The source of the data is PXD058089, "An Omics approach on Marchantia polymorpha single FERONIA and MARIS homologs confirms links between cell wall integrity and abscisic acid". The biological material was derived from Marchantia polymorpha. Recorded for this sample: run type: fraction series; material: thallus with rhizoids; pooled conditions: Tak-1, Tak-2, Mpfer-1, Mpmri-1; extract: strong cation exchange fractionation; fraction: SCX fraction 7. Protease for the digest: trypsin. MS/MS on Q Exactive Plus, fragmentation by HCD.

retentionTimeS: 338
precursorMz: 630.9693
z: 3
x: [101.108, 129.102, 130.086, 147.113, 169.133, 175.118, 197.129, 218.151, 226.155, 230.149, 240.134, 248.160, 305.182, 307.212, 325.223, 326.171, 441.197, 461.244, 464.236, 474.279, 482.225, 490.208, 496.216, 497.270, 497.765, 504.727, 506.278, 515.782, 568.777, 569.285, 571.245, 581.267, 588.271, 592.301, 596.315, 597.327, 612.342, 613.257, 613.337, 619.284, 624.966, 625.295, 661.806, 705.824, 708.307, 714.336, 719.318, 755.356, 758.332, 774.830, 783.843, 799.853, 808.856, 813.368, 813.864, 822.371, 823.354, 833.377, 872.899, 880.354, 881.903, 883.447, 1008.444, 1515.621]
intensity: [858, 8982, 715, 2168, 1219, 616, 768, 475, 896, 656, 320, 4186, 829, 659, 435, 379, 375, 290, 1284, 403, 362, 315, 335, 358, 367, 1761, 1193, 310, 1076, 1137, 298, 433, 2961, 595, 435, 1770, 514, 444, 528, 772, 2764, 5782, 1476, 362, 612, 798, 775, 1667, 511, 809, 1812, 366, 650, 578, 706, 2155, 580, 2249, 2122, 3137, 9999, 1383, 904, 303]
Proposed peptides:
- KPVEDGEKKGDEDSETK, 99%
Modifications: none
Elemental formula: C77H127N21O34
Calculated monoisotopic mass: 1889.8854 Da
Bond coverage: 12 of 16
Measured neutral mass: 1889.886 Da
Order not shown by the fragments: G6-E7, G10-D11, E12-D13, S14-E15
Annotation: 881.903: y16++, 129.102: y1-H2O, 625.295: prec-NH3+++, 248.160: y2, 880.354: y8, 588.271: y16+++, 624.966: prec-H2O+++, 833.377: y15++, 147.113: y1, 822.371: b15++, 872.899: b16++, 783.843: y14++, 504.727: y9++, 755.356: b7, 661.806: y12++, 883.447: b8, 464.236: y4, 169.133: int PV-CO, 506.278: b9++, 568.777: y10++, 1008.444: y9, 226.155: b2, 101.108: a1, 774.830: y14-H2O++, 714.336: b13++, 719.318: y13++, 197.129: int PV, 130.086: y1-NH3, 813.864: b15-NH3++, 307.212: b3-H2O, 230.149: y2-H2O, 708.307: y6, 592.301: b11++, 813.368: b15-H2O++, 325.223: b3, 326.171: int PVE, 441.197: int PVED, 497.765: b9-NH3++, 705.824: b13-NH3++, 497.270: b9-H2O++, 496.216: y9-NH3++